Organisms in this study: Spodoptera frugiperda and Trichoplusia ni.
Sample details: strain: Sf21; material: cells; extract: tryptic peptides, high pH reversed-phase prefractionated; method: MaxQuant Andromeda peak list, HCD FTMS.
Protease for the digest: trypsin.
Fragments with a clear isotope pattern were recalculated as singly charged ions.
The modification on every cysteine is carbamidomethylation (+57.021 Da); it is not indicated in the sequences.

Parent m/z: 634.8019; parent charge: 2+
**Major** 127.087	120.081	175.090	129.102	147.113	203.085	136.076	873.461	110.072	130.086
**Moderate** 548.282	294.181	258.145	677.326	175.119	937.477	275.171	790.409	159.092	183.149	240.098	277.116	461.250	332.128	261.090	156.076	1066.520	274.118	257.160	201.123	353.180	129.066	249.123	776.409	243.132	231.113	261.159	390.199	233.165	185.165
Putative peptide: AMEFLESWQK
Posterior probability: 0.99
Other contenders: -
Molecular formula: C58H85N13O17S | Share of listed intensity explained: 64% | Backbone bonds with an ion: 8 of 9 | Order not fixed by the main ion series: A1-M2
Peak labels:
y1 147.113
y2 275.171
y3 461.250
y4 548.282
y5 677.326
y6 790.409
y7 937.477
y8 1066.520
b2 203.085
b3 332.128
y1-H2O 129.102
y1-NH3 130.086
y2-H2O 257.160
y2-NH3 258.145
a2 175.090
int FL-CO 233.165
int LE 243.132
int EF-CO 249.123
int ME 261.090
int FL 261.159
int SW 274.118
int EF 277.116
int EFL 390.199
F immonium 120.081
W immonium 159.092